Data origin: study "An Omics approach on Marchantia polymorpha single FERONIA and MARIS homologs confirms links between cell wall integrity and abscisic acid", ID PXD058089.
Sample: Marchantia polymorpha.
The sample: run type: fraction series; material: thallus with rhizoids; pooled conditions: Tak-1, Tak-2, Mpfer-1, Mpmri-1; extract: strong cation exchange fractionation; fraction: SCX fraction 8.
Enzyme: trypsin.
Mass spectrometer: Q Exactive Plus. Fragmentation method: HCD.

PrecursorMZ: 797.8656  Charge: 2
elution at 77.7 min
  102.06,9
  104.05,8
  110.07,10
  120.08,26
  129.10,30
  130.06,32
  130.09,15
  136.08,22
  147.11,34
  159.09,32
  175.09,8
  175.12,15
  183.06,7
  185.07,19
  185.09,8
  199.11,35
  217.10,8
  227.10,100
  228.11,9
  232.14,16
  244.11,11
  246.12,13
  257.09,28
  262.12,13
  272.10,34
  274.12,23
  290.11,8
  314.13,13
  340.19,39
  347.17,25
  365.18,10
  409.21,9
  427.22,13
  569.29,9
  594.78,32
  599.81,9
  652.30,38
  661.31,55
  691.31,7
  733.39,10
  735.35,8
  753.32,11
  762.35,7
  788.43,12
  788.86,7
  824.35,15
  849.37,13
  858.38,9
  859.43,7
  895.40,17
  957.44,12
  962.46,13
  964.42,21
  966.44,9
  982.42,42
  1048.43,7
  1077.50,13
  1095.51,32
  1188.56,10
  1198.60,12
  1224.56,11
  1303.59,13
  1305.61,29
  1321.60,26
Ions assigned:
immonium E: 102.06
y1-H2O: 129.10
y1-NH3: 130.09
y1: 147.11
immonium W: 159.09
a2: 246.12
b2: 274.12
internal-SPE: 314.13
internal-PEL: 340.19
y2-H2O: 347.17
y2: 365.18
internal-SPEL: 427.22
internal-PELSAA: 569.29
y11-H2O 2+: 652.30
y11 2+: 661.31
y5: 753.32
precursor-H2O 2+: 788.86
y6: 824.35
y7: 895.40
y8-H2O: 964.42
y8: 982.42
y9-H2O: 1077.50
y9: 1095.51
y10: 1224.56
y11-H2O: 1303.59
y11: 1321.60
Ranking:
  WSPELSAAC[Carbamidomethyl]EVW[Dioxidation]K	very likely
Modifications: carbamidomethylation on C9 and dioxidation on W12 | Formula: C71H103N17O23S | Calculated mass: 1593.7133 Da | Backbone bonds with an ion: 9 of 12 | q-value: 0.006 | Measured neutral mass: 1593.717 Da | Stretches of unproven order: W1-S2, C9-V11